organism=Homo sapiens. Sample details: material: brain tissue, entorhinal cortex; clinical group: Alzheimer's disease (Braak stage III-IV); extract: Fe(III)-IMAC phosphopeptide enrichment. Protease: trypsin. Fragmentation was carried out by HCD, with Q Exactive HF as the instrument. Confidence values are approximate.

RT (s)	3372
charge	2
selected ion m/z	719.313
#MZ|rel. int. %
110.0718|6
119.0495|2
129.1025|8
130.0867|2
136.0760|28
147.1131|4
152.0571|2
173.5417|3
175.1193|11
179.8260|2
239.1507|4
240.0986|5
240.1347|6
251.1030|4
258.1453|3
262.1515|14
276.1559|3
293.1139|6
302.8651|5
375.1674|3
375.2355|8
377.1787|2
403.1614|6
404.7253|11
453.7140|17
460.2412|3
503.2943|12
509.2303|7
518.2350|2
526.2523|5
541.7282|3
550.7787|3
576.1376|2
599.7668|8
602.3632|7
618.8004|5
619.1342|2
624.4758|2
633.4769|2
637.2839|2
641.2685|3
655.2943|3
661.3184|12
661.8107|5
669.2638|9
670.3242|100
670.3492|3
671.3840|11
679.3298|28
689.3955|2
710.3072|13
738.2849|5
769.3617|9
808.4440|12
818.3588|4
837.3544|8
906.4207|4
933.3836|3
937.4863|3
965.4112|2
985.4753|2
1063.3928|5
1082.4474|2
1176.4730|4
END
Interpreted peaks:
  175.1193 y1 +R
  262.1515 y2 +S
  375.2355 y3 +I
  503.2943 y4 +Q
  602.3632 y5 +V
  769.3617 y6 +S(ph)
  906.4207 y7 +H
  453.7140 y7^2
  518.2350 y8^2 +E
  599.7668 y9^2 +Y
  240.0986 b2 +(pyro)-QQ
  403.1614 b3 +Y
  669.2638 b5 +EH
  1063.3928 b8 +S(ph)VQ
  1176.4730 b9 +I
  671.3840 y6-H3PO4
  808.4440 y7-H3PO4
  404.7253 y7-H3PO4^2
  937.4863 y8-H3PO4
  509.2303 y8-H2O^2
  550.7787 y9-H3PO4^2
  738.2849 b6-H3PO4
  837.3544 b7-H3PO4
  965.4112 b8-H3PO4
  375.1674 a3
  641.2685 a5
  670.3242 prec-H3PO4^2
  710.3072 prec-H2O^2
  293.1139 internal YE
  110.0718 imm. H
  136.0760 imm. Y
Potential peptides:
1. (pyro)-QQYEHS(ph)VQISR, probability 0.99
PTMs: cyclisation to pyroglutamate on the N-terminus and phosphorylation on S6
Chemical formula: C58H89N18O23P
Theoretical neutral mass: 1436.6086 Da
Protein: SEC14-like protein 2 (SEC14L2, O76054)
Position in protein: 276-286
Taxon: Homo sapiens
Neutral mass: 1436.611 Da
Stretches of unproven order: Q1-Q2